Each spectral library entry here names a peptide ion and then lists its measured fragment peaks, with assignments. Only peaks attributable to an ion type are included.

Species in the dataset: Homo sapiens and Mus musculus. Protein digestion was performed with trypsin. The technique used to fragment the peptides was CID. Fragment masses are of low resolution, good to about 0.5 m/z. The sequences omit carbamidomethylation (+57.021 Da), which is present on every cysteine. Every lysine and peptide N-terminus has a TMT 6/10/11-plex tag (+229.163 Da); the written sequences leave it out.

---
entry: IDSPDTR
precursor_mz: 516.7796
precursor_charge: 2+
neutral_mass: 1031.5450
peaks:
  175.09: 16  # y1
  258.99: 30  # y2-NH3
  276.16: 839  # y2
  458.29: 192  # b2
  575.23: 104  # y5
  576.21: 15  # y5 isotope
  757.37: 999  # b5
  758.47: 59  # b5 isotope
  858.28: 22  # b6
Conf.: 0.95

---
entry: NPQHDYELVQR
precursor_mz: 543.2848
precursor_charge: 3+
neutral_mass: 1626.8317
peaks:
  175.08: 24  # y1
  303.17: 41  # y2
  344.36: 188  # b1
  353.77: 199  # b4++
  402.16: 120  # y3
  411.25: 999  # b5++
  492.68: 199  # b6++
  515.25: 217  # y4
  516.35: 35  # y4 isotope
  530.33: 303  # y8++
  537.37: 332  # parent-H2O+++
  557.31: 287  # b7++
  569.37: 660  # b3
  570.50: 33  # b3 isotope
  613.92: 214  # b8++
  642.73: 47  # y10++
  644.40: 269  # y5
  645.25: 29  # y5 isotope
  706.36: 34  # b4
  807.59: 585  # y6
  922.44: 408  # y7
  923.60: 83  # y7 isotope
  1059.40: 76  # y8
Conf.: 0.99

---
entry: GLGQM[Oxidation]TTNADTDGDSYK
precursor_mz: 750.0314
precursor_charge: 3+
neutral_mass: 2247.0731
peaks:
  376.26: 793  # y1
  377.10: 84  # y1 isotope
  507.70: 68  # y7++
  515.90: 59  # b8-H2O++
  524.87: 108  # b8++
  539.27: 582  # y2
  540.36: 206  # y2 isotope
  560.52: 848  # b9++
  565.24: 86  # y8++
  585.40: 93  # b4
  626.34: 428  # y3
  627.40: 133  # y3 isotope
  668.58: 673  # b11++
  708.47: 241  # y11++
  716.73: 134  # b12-H2O++
  723.44: 174  # y4-H2O
  725.92: 224  # b12++
  732.36: 471  # b5
  733.37: 108  # b5 isotope
  741.31: 78  # y4
  780.38: 112  # y5-H2O
  798.51: 310  # y5
  799.58: 104  # y5 isotope
  803.13: 197  # b14-H2O++
  833.41: 103  # b6
  846.68: 516  # b15-H2O++
  855.69: 949  # b15++
  913.47: 154  # y6
  914.54: 82  # y6 isotope
  928.25: 999  # b16-H2O++
  934.61: 281  # b7
  1014.56: 64  # y7
  1048.42: 130  # b8
  1119.43: 194  # b9
  1120.43: 100  # b9 isotope
Conf.: 0.99